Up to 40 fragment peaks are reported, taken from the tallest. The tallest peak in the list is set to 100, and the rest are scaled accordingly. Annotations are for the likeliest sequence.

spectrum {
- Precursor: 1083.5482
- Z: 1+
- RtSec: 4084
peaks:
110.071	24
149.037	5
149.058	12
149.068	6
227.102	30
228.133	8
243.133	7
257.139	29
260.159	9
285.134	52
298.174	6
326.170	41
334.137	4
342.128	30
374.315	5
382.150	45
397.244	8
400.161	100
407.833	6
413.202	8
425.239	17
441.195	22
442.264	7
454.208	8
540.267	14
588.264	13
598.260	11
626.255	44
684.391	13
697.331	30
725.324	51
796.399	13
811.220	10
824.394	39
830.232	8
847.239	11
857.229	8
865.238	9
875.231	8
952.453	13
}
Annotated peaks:
immonium H: 110.07
internal-PE: 227.10
internal-VQ: 228.13
a(2)+: 257.14
y(2)+: 260.16
b(2)+: 285.13
internal-PEV: 326.17
internal-DPE: 342.13
b(3)+: 400.16
internal-PEVV: 425.24
internal-DPEV: 441.20
a(5)+: 598.26
b(5)+: 626.26
y(6)+: 684.39
a(6)+: 697.33
b(6)+: 725.32
a(7)+: 796.40
b(7)+: 824.39
b(8)+: 952.45
Best match: HFDPEVVQI
Certainty: 99%
Also possible: n/a
Formula: C50H74N12O15
Explained intensity: 74%
Bond coverage: 6 of 8
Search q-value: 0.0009
Precursor neutral mass: 1082.541 Da
Residues whose order the peaks leave open: H1-F2, P4-E5

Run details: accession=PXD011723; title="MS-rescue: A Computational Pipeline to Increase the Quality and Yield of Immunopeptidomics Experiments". Sample origin: Homo sapiens. These peptides were analyzed without prior protease digestion. Recorded on Orbitrap Fusion Lumos.